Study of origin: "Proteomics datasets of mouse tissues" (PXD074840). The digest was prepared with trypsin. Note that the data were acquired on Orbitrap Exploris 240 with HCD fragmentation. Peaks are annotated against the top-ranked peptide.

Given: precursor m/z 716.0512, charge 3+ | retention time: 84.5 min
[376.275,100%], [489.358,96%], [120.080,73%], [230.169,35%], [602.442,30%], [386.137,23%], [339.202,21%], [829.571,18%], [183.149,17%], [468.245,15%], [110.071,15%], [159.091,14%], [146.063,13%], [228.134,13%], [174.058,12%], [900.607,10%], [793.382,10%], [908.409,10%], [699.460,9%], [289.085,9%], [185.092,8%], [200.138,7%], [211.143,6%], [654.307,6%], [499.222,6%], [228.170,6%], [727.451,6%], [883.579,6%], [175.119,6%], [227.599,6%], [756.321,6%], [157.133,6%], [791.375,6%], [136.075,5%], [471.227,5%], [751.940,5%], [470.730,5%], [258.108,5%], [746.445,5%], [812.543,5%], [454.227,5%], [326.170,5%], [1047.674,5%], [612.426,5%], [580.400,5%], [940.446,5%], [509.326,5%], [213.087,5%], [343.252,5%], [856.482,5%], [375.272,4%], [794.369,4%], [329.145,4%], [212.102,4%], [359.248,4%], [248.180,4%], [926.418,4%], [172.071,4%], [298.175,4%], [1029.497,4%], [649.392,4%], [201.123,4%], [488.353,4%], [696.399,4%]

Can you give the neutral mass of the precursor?
The calculation (m/z − 1.00728) × 3 returns 2145.132 Da.

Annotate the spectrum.
y(1) +K(tmt) 376.28, y(2) +L 489.36, y(3) +L 602.44, y(5) +LN 829.57, y(6) +A 900.61, y(7) +F 1047.67, b(1) +(ac)-M 174.06, b(2) +D 289.09, b(3) +P 386.14, b(4) +L 499.22, b(6) +QE 756.32, y(1)-NH3 359.25, y(4)-NH3 699.46, y(5)-NH3 812.54, y(6)-NH3 883.58, a(1) 146.06, a(4) 471.23, int NG 172.07, int PL-CO 183.15, int DP-CO 185.09, int LN-CO 200.14, int PL 211.14, int DP 213.09, int LN 228.13, int QE 258.11, int DPL 326.17, int QEA 329.15, int PLQ 339.20, int DPLQ 454.23, int PLQE 468.25, Imm-F 120.08, intact tag 230.17

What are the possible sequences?
(ac)-MDPLQEANGTFALNLLK(tmt) (prob. 0.99)

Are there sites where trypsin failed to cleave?
None were missed.